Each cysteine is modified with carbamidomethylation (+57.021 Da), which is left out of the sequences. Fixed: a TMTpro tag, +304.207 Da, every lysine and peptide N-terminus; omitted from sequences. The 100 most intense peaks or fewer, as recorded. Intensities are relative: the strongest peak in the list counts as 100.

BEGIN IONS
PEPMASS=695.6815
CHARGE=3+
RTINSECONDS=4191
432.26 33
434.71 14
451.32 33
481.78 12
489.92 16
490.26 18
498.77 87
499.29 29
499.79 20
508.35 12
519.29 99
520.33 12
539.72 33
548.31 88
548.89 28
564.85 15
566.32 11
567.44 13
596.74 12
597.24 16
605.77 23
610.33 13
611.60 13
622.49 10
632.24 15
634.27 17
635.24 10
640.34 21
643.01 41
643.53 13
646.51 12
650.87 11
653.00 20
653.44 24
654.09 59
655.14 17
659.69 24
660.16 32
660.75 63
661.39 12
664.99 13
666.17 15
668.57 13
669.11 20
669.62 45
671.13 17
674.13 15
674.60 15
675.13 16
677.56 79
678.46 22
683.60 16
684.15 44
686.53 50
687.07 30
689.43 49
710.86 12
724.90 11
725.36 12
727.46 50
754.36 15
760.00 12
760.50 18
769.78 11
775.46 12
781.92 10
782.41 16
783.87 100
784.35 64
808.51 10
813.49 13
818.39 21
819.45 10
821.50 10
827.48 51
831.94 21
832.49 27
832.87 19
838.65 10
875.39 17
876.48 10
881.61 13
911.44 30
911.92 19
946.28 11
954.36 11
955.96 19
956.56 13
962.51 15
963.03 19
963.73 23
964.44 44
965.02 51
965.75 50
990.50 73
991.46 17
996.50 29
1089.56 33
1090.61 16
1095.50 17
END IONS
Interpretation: STFNNQVDGEGISWAR
Est. probability: 0.90
Modified residues: only the fixed ones
Formula: C84[13C]7H138N24[15N]2O30
Precursor mass error: -1.0 ppm
Explained intensity: 27%
Cleavages seen: 11 of 15
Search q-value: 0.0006
Protein: Phage Gp37Gp68 (KY5_6236c, A0A291QIE9)
Organism: Streptomyces formicae
Measured neutral mass: 2084.023 Da
Labelled peaks:
- 432.26: y3
- 519.29: y4
- 520.33: y4 M+1
- 640.34: b3
- 689.43: y6
- 727.46: b11^2
- 754.36: b4
- 783.87: b12^2
- 818.39: y7
- 819.45: y7 M+1
- 827.48: b13^2
- 875.39: y8
- 876.48: y8 M+1
- 955.96: b15^2
- 990.50: y9
- 991.46: y9 M+1
- 996.50: b6
- 1089.56: y10
- 1090.61: y10 M+1
- 1095.50: b7

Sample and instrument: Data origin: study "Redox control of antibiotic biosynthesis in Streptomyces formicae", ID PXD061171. The sample derives from Streptomyces formicae. The sample: material: whole-cell biomass; medium: SFM agar; time: 5 days growth. Digestion protease: trypsin. Mass spectrometer Orbitrap Eclipse, fragmentation CID. Low-resolution MS/MS; allow 0.5 m/z on fragment masses.